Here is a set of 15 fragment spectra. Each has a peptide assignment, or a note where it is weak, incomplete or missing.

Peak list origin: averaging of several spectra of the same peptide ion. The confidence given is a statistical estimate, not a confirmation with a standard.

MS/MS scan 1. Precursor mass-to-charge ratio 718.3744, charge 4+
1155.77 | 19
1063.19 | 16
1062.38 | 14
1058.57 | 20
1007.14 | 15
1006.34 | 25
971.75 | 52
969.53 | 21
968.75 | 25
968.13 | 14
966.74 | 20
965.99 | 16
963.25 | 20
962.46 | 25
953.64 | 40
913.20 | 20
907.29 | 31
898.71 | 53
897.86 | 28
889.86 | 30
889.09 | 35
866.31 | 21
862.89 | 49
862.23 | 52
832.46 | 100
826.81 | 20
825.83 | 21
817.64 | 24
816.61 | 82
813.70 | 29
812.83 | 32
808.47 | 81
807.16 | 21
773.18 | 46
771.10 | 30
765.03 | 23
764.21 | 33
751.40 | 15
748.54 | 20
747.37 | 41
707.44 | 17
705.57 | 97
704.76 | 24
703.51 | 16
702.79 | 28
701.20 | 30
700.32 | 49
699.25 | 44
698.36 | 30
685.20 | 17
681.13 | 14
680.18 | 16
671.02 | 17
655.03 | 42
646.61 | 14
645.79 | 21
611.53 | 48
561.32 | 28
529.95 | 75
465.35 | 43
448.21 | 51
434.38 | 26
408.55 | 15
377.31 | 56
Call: [+304.2054]-EPATLLEYSMNAVTEGIDAIATTR [90%]
Peaks accounted for:
1155.77 | 19 b19++
1063.19 | 16 n/a
1062.38 | 14 n/a
1058.57 | 20 b7
1007.14 | 15 n/a
1006.34 | 25 b16++
971.75 | 52 y18++
969.53 | 21 n/a
968.75 | 25 b15-H2O++
968.13 | 14 n/a
966.74 | 20 n/a
965.99 | 16 n/a
963.25 | 20 n/a
962.46 | 25 n/a
953.64 | 40 n/a
913.20 | 20 b14++
907.29 | 31 y17++
898.71 | 53 n/a
897.86 | 28 n/a
889.86 | 30 n/a
889.09 | 35 n/a
866.31 | 21 n/a
862.89 | 49 b13++
862.23 | 52 n/a
832.46 | 100 n/a
826.81 | 20 n/a
825.83 | 21 y16++
817.64 | 24 b5 isotope
816.61 | 82 b5
813.70 | 29 n/a
812.83 | 32 b12++
808.47 | 81 n/a
807.16 | 21 n/a
773.18 | 46 n/a
771.10 | 30 n/a
765.03 | 23 n/a
764.21 | 33 n/a
751.40 | 15 n/a
748.54 | 20 y7 isotope
747.37 | 41 y7
707.44 | 17 n/a
705.57 | 97 n/a
704.76 | 24 n/a
703.51 | 16 b4
702.79 | 28 n/a
701.20 | 30 n/a
700.32 | 49 n/a
699.25 | 44 n/a
698.36 | 30 n/a
685.20 | 17 n/a
681.13 | 14 n/a
680.18 | 16 n/a
671.02 | 17 n/a
655.03 | 42 n/a
646.61 | 14 n/a
645.79 | 21 n/a
611.53 | 48 n/a
561.32 | 28 y5
529.95 | 75 n/a
465.35 | 43 n/a
448.21 | 51 y4
434.38 | 26 b1
408.55 | 15 n/a
377.31 | 56 y3

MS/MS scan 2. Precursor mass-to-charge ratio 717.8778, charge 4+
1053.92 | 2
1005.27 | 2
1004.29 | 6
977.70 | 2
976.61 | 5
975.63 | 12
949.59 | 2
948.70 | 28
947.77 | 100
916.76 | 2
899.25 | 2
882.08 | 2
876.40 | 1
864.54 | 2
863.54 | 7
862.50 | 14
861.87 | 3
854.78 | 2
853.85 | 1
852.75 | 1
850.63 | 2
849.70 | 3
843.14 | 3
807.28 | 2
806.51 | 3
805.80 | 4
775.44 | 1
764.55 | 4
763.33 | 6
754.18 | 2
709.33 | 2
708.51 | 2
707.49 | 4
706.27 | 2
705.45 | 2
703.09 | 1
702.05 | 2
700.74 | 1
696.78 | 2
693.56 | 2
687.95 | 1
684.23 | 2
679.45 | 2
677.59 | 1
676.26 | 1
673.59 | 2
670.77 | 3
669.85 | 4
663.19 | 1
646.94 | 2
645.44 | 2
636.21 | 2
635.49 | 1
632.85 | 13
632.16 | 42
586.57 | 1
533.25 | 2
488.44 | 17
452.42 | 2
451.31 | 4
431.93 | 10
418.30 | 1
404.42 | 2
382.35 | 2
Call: [+304.2054]-VETEVIPVSPEDVPNREEQLER [90%]
Peaks accounted for:
1053.92 | 2 n/a
1005.27 | 2 n/a
1004.29 | 6 y17++
977.70 | 2 n/a
976.61 | 5 b6 isotope
975.63 | 12 b6
949.59 | 2 n/a
948.70 | 28 n/a
947.77 | 100 y16++
916.76 | 2 n/a
899.25 | 2 n/a
882.08 | 2 n/a
876.40 | 1 n/a
864.54 | 2 n/a
863.54 | 7 b5 isotope
862.50 | 14 b5
861.87 | 3 n/a
854.78 | 2 n/a
853.85 | 1 n/a
852.75 | 1 n/a
850.63 | 2 n/a
849.70 | 3 n/a
843.14 | 3 n/a
807.28 | 2 n/a
806.51 | 3 n/a
805.80 | 4 n/a
775.44 | 1 n/a
764.55 | 4 n/a
763.33 | 6 b4
754.18 | 2 n/a
709.33 | 2 n/a
708.51 | 2 n/a
707.49 | 4 n/a
706.27 | 2 n/a
705.45 | 2 n/a
703.09 | 1 n/a
702.05 | 2 n/a
700.74 | 1 n/a
696.78 | 2 n/a
693.56 | 2 n/a
687.95 | 1 n/a
684.23 | 2 n/a
679.45 | 2 n/a
677.59 | 1 n/a
676.26 | 1 n/a
673.59 | 2 n/a
670.77 | 3 n/a
669.85 | 4 n/a
663.19 | 1 n/a
646.94 | 2 n/a
645.44 | 2 n/a
636.21 | 2 n/a
635.49 | 1 n/a
632.85 | 13 n/a
632.16 | 42 y16+++
586.57 | 1 n/a
533.25 | 2 n/a
488.44 | 17 b6++
452.42 | 2 n/a
451.31 | 4 n/a
431.93 | 10 b5++
418.30 | 1 n/a
404.42 | 2 n/a
382.35 | 2 n/a

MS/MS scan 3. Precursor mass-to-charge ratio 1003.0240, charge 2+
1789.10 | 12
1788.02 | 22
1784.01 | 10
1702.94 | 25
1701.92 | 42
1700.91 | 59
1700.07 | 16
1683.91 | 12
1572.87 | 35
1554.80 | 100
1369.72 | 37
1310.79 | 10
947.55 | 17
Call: [+304.2054]-EAMTPLSEFEDK[+304.2054] [90%]
Peaks accounted for:
1789.10 | 12 n/a
1788.02 | 22 n/a
1784.01 | 10 n/a
1702.94 | 25 n/a
1701.92 | 42 n/a
1700.91 | 59 n/a
1700.07 | 16 n/a
1683.91 | 12 n/a
1572.87 | 35 n/a
1554.80 | 100 b11
1369.72 | 37 y9
1310.79 | 10 b9
947.55 | 17 b6

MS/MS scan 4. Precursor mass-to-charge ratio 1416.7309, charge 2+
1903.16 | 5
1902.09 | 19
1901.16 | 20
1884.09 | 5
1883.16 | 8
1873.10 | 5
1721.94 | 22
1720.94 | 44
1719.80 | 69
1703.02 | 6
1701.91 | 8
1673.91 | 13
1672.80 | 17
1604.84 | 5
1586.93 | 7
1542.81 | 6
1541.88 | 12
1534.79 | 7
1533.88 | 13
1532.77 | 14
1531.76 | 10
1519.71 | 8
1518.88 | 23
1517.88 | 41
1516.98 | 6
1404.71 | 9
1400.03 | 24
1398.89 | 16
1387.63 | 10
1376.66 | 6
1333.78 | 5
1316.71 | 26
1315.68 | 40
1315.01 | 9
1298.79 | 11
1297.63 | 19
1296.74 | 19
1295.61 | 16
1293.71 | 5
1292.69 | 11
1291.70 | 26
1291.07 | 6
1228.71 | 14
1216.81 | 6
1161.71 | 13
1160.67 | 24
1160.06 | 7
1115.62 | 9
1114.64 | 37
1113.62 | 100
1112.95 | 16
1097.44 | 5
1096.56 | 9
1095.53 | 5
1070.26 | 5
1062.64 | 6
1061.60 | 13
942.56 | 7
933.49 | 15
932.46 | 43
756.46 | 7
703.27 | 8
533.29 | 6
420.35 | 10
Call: [+304.2054]-DLGINDEVMLLSDGNGEFTGK[+304.2054] [99%]
Peaks accounted for:
1903.16 | 5 n/a
1902.09 | 19 y15 isotope
1901.16 | 20 y15
1884.09 | 5 n/a
1883.16 | 8 n/a
1873.10 | 5 b15-H2O
1721.94 | 22 n/a
1720.94 | 44 b13 isotope
1719.80 | 69 b13
1703.02 | 6 n/a
1701.91 | 8 b13-H2O
1673.91 | 13 y13 isotope
1672.80 | 17 y13
1604.84 | 5 b12
1586.93 | 7 b12-H2O
1542.81 | 6 y12 isotope
1541.88 | 12 y12
1534.79 | 7 n/a
1533.88 | 13 n/a
1532.77 | 14 n/a
1531.76 | 10 n/a
1519.71 | 8 n/a
1518.88 | 23 b11 isotope
1517.88 | 41 b11
1516.98 | 6 n/a
1404.71 | 9 b10
1400.03 | 24 n/a
1398.89 | 16 n/a
1387.63 | 10 n/a
1376.66 | 6 n/a
1333.78 | 5 n/a
1316.71 | 26 y10 isotope
1315.68 | 40 y10
1315.01 | 9 n/a
1298.79 | 11 y10-H2O isotope
1297.63 | 19 y10-H2O
1296.74 | 19 n/a
1295.61 | 16 n/a
1293.71 | 5 n/a
1292.69 | 11 b9 isotope
1291.70 | 26 b9
1291.07 | 6 n/a
1228.71 | 14 y9
1216.81 | 6 n/a
1161.71 | 13 b8 isotope
1160.67 | 24 b8
1160.06 | 7 n/a
1115.62 | 9 n/a
1114.64 | 37 y8 isotope
1113.62 | 100 y8
1112.95 | 16 n/a
1097.44 | 5 y8-NH3 isotope
1096.56 | 9 y8-NH3
1095.53 | 5 y8-H2O
1070.26 | 5 n/a
1062.64 | 6 b7 isotope
1061.60 | 13 b7
942.56 | 7 y6
933.49 | 15 b6 isotope
932.46 | 43 b6
756.46 | 7 y4
703.27 | 8 n/a
533.29 | 6 b2
420.35 | 10 b1

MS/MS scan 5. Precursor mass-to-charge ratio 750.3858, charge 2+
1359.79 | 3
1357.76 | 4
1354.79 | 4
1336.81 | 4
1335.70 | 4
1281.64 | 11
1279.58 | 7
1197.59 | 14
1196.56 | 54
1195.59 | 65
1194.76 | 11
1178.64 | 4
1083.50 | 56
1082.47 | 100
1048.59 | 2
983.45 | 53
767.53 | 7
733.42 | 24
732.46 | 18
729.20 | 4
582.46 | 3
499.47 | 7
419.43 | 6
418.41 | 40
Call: [+304.2054]-IYGETDEVNR [90%]
Peaks accounted for:
1359.79 | 3 n/a
1357.76 | 4 n/a
1354.79 | 4 n/a
1336.81 | 4 n/a
1335.70 | 4 n/a
1281.64 | 11 n/a
1279.58 | 7 n/a
1197.59 | 14 n/a
1196.56 | 54 n/a
1195.59 | 65 n/a
1194.76 | 11 n/a
1178.64 | 4 n/a
1083.50 | 56 y9 isotope
1082.47 | 100 y9
1048.59 | 2 n/a
983.45 | 53 b6
767.53 | 7 b4
733.42 | 24 y6
732.46 | 18 n/a
729.20 | 4 n/a
582.46 | 3 n/a
499.47 | 7 y4-H2O
419.43 | 6 b1 isotope
418.41 | 40 b1

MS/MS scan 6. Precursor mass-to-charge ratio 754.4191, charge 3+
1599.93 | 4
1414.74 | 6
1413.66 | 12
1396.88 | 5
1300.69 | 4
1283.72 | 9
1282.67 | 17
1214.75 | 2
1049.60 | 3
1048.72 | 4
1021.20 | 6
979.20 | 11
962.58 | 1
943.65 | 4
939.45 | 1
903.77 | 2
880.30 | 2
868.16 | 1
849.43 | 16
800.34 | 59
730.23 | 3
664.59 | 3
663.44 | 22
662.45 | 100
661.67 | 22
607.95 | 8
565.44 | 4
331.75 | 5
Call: [+304.2054]-AELFADYVSIWPNK[+304.2054] [90%]
Peaks accounted for:
1599.93 | 4 b11
1414.74 | 6 b10 isotope
1413.66 | 12 b10
1396.88 | 5 n/a
1300.69 | 4 b9
1283.72 | 9 b9-H2O isotope
1282.67 | 17 b9-H2O
1214.75 | 2 n/a
1049.60 | 3 y6 isotope
1048.72 | 4 y6
1021.20 | 6 n/a
979.20 | 11 n/a
962.58 | 1 n/a
943.65 | 4 n/a
939.45 | 1 n/a
903.77 | 2 n/a
880.30 | 2 n/a
868.16 | 1 n/a
849.43 | 16 b12++
800.34 | 59 b11++
730.23 | 3 n/a
664.59 | 3 n/a
663.44 | 22 y3 isotope
662.45 | 100 y3
661.67 | 22 n/a
607.95 | 8 n/a
565.44 | 4 y2
331.75 | 5 y3++

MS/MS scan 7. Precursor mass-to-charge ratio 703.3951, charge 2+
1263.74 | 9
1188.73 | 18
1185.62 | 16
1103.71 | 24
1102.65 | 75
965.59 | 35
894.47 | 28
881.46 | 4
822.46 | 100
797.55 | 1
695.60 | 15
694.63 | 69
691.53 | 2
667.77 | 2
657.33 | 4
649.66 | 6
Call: [+304.2054]-HAAPNC[+57.0215]K[+304.2054] [60%]; none of these [40%]
Peaks accounted for:
1263.74 | 9 n/a
1188.73 | 18 n/a
1185.62 | 16 n/a
1103.71 | 24 n/a
1102.65 | 75 n/a
965.59 | 35 n/a
894.47 | 28 n/a
881.46 | 4 n/a
822.46 | 100 y4
797.55 | 1 n/a
695.60 | 15 n/a
694.63 | 69 precursor-H2O++
691.53 | 2 n/a
667.77 | 2 n/a
657.33 | 4 n/a
649.66 | 6 n/a

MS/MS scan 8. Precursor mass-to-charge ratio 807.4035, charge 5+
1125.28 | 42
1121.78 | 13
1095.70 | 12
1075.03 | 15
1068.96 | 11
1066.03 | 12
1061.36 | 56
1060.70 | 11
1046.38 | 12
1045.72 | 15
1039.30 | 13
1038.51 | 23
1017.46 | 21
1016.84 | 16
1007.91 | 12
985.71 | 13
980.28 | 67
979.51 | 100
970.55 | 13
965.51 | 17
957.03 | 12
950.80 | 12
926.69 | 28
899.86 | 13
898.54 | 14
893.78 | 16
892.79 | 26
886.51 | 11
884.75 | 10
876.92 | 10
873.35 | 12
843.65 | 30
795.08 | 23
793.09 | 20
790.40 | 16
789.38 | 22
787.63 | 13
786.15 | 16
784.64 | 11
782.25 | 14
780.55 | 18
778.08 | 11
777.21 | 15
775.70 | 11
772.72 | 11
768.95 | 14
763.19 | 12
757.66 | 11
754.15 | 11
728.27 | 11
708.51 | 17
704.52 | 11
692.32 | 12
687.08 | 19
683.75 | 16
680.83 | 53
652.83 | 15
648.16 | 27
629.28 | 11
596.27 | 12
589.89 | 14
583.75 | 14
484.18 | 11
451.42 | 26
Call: [+304.2054]-DIDYSSGDVC[+57.0215]GVLVQYPGTEGEVLDYAEFVK[+304.2054] [90%]
Peaks accounted for:
1125.28 | 42 y17++
1121.78 | 13 n/a
1095.70 | 12 n/a
1075.03 | 15 n/a
1068.96 | 11 n/a
1066.03 | 12 n/a
1061.36 | 56 y16++
1060.70 | 11 y6
1046.38 | 12 n/a
1045.72 | 15 n/a
1039.30 | 13 n/a
1038.51 | 23 b16++
1017.46 | 21 n/a
1016.84 | 16 n/a
1007.91 | 12 n/a
985.71 | 13 n/a
980.28 | 67 n/a
979.51 | 100 y15++
970.55 | 13 n/a
965.51 | 17 n/a
957.03 | 12 b15++
950.80 | 12 n/a
926.69 | 28 n/a
899.86 | 13 n/a
898.54 | 14 b5
893.78 | 16 n/a
892.79 | 26 n/a
886.51 | 11 n/a
884.75 | 10 n/a
876.92 | 10 n/a
873.35 | 12 n/a
843.65 | 30 b13++
795.08 | 23 n/a
793.09 | 20 n/a
790.40 | 16 n/a
789.38 | 22 n/a
787.63 | 13 n/a
786.15 | 16 n/a
784.64 | 11 n/a
782.25 | 14 n/a
780.55 | 18 n/a
778.08 | 11 n/a
777.21 | 15 n/a
775.70 | 11 n/a
772.72 | 11 n/a
768.95 | 14 n/a
763.19 | 12 n/a
757.66 | 11 n/a
754.15 | 11 n/a
728.27 | 11 n/a
708.51 | 17 n/a
704.52 | 11 n/a
692.32 | 12 n/a
687.08 | 19 n/a
683.75 | 16 n/a
680.83 | 53 n/a
652.83 | 15 n/a
648.16 | 27 n/a
629.28 | 11 n/a
596.27 | 12 n/a
589.89 | 14 n/a
583.75 | 14 n/a
484.18 | 11 n/a
451.42 | 26 y1

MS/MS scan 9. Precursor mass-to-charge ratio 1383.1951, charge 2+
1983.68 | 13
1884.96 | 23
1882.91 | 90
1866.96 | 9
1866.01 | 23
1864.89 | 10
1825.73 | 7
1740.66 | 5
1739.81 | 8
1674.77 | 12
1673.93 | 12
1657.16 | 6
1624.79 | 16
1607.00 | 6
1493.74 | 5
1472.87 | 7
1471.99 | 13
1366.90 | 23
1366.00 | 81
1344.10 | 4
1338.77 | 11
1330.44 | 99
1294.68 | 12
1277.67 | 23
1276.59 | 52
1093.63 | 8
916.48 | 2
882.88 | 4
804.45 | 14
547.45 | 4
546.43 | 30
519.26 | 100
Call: [+304.2054]-GLVPLVGSNNESW[+15.9949]C[+57.0215]QGLDGLSSR [90%]
Peaks accounted for:
1983.68 | 13 n/a
1884.96 | 23 n/a
1882.91 | 90 y17
1866.96 | 9 n/a
1866.01 | 23 n/a
1864.89 | 10 y17-H2O
1825.73 | 7 y16
1740.66 | 5 n/a
1739.81 | 8 n/a
1674.77 | 12 b13 isotope
1673.93 | 12 b13
1657.16 | 6 n/a
1624.79 | 16 y14
1607.00 | 6 n/a
1493.74 | 5 y13-NH3
1472.87 | 7 b12 isotope
1471.99 | 13 b12
1366.90 | 23 n/a
1366.00 | 81 n/a
1344.10 | 4 n/a
1338.77 | 11 n/a
1330.44 | 99 n/a
1294.68 | 12 y11
1277.67 | 23 y11-H2O isotope
1276.59 | 52 y11-H2O
1093.63 | 8 n/a
916.48 | 2 n/a
882.88 | 4 n/a
804.45 | 14 y8
547.45 | 4 n/a
546.43 | 30 a3
519.26 | 100 y5

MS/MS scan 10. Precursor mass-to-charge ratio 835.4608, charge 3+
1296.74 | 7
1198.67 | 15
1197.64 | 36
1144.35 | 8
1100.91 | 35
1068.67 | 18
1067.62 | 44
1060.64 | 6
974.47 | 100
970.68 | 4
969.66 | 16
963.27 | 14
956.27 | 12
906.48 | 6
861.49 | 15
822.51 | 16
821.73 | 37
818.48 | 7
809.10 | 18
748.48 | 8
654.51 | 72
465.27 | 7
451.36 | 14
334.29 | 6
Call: [+304.2054]-AVGDDIVPHVMPFIEEK[+304.2054] [90%]
Peaks accounted for:
1296.74 | 7 y8
1198.67 | 15 y7 isotope
1197.64 | 36 y7
1144.35 | 8 n/a
1100.91 | 35 n/a
1068.67 | 18 n/a
1067.62 | 44 n/a
1060.64 | 6 n/a
974.47 | 100 b7
970.68 | 4 y5 isotope
969.66 | 16 y5
963.27 | 14 b15++
956.27 | 12 n/a
906.48 | 6 n/a
861.49 | 15 n/a
822.51 | 16 y4
821.73 | 37 n/a
818.48 | 7 n/a
809.10 | 18 n/a
748.48 | 8 n/a
654.51 | 72 b10++
465.27 | 7 n/a
451.36 | 14 y1
334.29 | 6 n/a

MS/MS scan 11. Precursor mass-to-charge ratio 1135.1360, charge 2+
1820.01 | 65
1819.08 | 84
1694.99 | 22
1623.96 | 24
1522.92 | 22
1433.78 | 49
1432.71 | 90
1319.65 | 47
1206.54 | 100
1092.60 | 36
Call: [+304.2054]-AAQATTQDDLLTWVK[+304.2054] [99%]
Peaks accounted for:
1820.01 | 65 b14 isotope
1819.08 | 84 b14
1694.99 | 22 y12
1623.96 | 24 y11
1522.92 | 22 y10
1433.78 | 49 b11 isotope
1432.71 | 90 b11
1319.65 | 47 b10
1206.54 | 100 b9
1092.60 | 36 n/a

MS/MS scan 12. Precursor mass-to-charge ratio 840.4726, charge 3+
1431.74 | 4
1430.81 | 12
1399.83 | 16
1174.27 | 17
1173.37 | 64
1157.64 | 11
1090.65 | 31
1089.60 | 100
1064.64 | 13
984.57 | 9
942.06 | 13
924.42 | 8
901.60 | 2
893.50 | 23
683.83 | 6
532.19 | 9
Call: [+304.2054]-VAGFITPVPGGVGPM[+15.9949]TVAM[+15.9949]LLR [60%]; none of these [40%]
Peaks accounted for:
1431.74 | 4 y14 isotope
1430.81 | 12 y14
1399.83 | 16 b12
1174.27 | 17 n/a
1173.37 | 64 b21++
1157.64 | 11 n/a
1090.65 | 31 b8 isotope
1089.60 | 100 b8
1064.64 | 13 n/a
984.57 | 9 n/a
942.06 | 13 b17-H2O++
924.42 | 8 n/a
901.60 | 2 b16++
893.50 | 23 b6
683.83 | 6 n/a
532.19 | 9 b3 or y9++

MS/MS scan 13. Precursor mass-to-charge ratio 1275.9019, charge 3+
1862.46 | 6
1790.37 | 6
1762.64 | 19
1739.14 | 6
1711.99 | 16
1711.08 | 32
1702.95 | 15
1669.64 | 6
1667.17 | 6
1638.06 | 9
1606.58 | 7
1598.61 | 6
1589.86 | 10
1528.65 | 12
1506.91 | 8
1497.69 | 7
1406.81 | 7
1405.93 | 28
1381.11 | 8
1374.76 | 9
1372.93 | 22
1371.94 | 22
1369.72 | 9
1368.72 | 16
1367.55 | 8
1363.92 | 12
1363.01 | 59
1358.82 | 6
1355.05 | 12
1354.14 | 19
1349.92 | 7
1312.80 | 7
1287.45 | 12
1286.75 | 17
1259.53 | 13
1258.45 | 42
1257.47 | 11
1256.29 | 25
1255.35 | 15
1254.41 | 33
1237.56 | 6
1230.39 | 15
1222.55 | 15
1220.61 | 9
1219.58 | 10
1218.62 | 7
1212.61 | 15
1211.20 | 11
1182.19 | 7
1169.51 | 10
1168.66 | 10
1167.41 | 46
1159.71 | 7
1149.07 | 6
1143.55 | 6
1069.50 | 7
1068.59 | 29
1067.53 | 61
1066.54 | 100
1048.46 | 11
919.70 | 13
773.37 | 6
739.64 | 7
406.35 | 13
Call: [+304.2054]-TPLGVFQQVMTC[+57.0215]SSC[+57.0215]NGTGEISTPC[+57.0215]GTC[+57.0215]SGDGR [90%]
Peaks accounted for:
1862.46 | 6 n/a
1790.37 | 6 n/a
1762.64 | 19 n/a
1739.14 | 6 n/a
1711.99 | 16 n/a
1711.08 | 32 y32++
1702.95 | 15 b29-H2O++
1669.64 | 6 n/a
1667.17 | 6 b12
1638.06 | 9 n/a
1606.58 | 7 n/a
1598.61 | 6 n/a
1589.86 | 10 n/a
1528.65 | 12 n/a
1506.91 | 8 b11
1497.69 | 7 n/a
1406.81 | 7 b10 isotope
1405.93 | 28 b10
1381.11 | 8 n/a
1374.76 | 9 n/a
1372.93 | 22 n/a
1371.94 | 22 b23-H2O++
1369.72 | 9 n/a
1368.72 | 16 n/a
1367.55 | 8 y13
1363.92 | 12 n/a
1363.01 | 59 n/a
1358.82 | 6 n/a
1355.05 | 12 n/a
1354.14 | 19 n/a
1349.92 | 7 n/a
1312.80 | 7 n/a
1287.45 | 12 n/a
1286.75 | 17 b21++
1259.53 | 13 n/a
1258.45 | 42 n/a
1257.47 | 11 n/a
1256.29 | 25 n/a
1255.35 | 15 y12 isotope
1254.41 | 33 y12
1237.56 | 6 y12-NH3
1230.39 | 15 b20++
1222.55 | 15 n/a
1220.61 | 9 n/a
1219.58 | 10 n/a
1218.62 | 7 n/a
1212.61 | 15 n/a
1211.20 | 11 y23++
1182.19 | 7 n/a
1169.51 | 10 n/a
1168.66 | 10 n/a
1167.41 | 46 y11
1159.71 | 7 n/a
1149.07 | 6 n/a
1143.55 | 6 n/a
1069.50 | 7 n/a
1068.59 | 29 n/a
1067.53 | 61 y10 isotope
1066.54 | 100 y10
1048.46 | 11 y10-H2O
919.70 | 13 b6
773.37 | 6 n/a
739.64 | 7 n/a
406.35 | 13 b1

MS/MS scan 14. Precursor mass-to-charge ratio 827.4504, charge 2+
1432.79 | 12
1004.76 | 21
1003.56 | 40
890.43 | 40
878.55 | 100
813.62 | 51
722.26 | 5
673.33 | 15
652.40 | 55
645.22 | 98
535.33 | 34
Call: [+304.2054]-FTVLLMPNGSDR [90%]
Peaks accounted for:
1432.79 | 12 n/a
1004.76 | 21 n/a
1003.56 | 40 n/a
890.43 | 40 n/a
878.55 | 100 b5
813.62 | 51 n/a
722.26 | 5 n/a
673.33 | 15 n/a
652.40 | 55 b3
645.22 | 98 y6
535.33 | 34 b2-H2O

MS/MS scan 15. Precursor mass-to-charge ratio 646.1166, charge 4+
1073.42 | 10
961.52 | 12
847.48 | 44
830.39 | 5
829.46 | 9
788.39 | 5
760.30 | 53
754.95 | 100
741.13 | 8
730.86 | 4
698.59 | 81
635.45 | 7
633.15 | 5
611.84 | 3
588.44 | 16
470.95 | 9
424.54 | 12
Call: [+304.2054]-SK[+304.2054]DIEDVLILSGDHLYR [90%]
Peaks accounted for:
1073.42 | 10 y9
961.52 | 12 n/a
847.48 | 44 y7
830.39 | 5 n/a
829.46 | 9 y7-H2O
788.39 | 5 n/a
760.30 | 53 y6
754.95 | 100 b8++
741.13 | 8 n/a
730.86 | 4 y16+++
698.59 | 81 b7++
635.45 | 7 n/a
633.15 | 5 n/a
611.84 | 3 n/a
588.44 | 16 y4
470.95 | 9 n/a
424.54 | 12 y7++

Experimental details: The sample was obtained from Arabidopsis thaliana. These are CID spectra. The fragment scans are low resolution (about ±0.5 m/z).